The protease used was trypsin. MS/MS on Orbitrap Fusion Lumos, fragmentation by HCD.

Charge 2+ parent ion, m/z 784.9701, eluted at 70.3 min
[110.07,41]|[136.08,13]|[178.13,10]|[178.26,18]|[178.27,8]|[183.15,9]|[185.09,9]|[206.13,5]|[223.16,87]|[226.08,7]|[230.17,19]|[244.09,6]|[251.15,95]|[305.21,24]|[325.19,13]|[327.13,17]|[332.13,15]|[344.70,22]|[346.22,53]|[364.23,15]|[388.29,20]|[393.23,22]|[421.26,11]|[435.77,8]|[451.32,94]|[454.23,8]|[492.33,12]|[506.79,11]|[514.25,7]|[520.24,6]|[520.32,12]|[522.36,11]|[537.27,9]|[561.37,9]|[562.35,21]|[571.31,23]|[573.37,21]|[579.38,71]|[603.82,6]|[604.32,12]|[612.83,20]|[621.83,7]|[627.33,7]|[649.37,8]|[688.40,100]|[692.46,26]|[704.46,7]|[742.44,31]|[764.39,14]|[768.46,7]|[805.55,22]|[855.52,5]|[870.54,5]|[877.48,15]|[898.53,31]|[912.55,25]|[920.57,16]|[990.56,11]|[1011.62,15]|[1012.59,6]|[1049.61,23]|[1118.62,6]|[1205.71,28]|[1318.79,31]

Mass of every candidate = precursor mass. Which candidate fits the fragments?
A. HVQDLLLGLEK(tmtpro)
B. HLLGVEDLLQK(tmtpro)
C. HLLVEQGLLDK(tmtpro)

B fits best. Tally of matched b and y ions: 2 for A, 18 for B and 6 for C.

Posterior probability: 0.99
Labelled peaks: imm. H at 110.07 | a2 at 223.16 | b2 at 251.15 | tag ion at 305.21 | b6^2+ at 325.19 | b3-H2O at 346.22 | b3 at 364.23 | b4 at 421.26 | y1 at 451.32 | a5 at 492.33 | b5 at 520.32 | y2-H2O at 561.37 | y2-NH3 at 562.35 | y2 at 579.38 | b6 at 649.37 | y3 at 692.46 | b7 at 764.39 | y4 at 805.55 | b8 at 877.48 | y5 at 920.57 | b9 at 990.56 | y6 at 1049.61 | b10 at 1118.62 | y8 at 1205.71 | y9 at 1318.79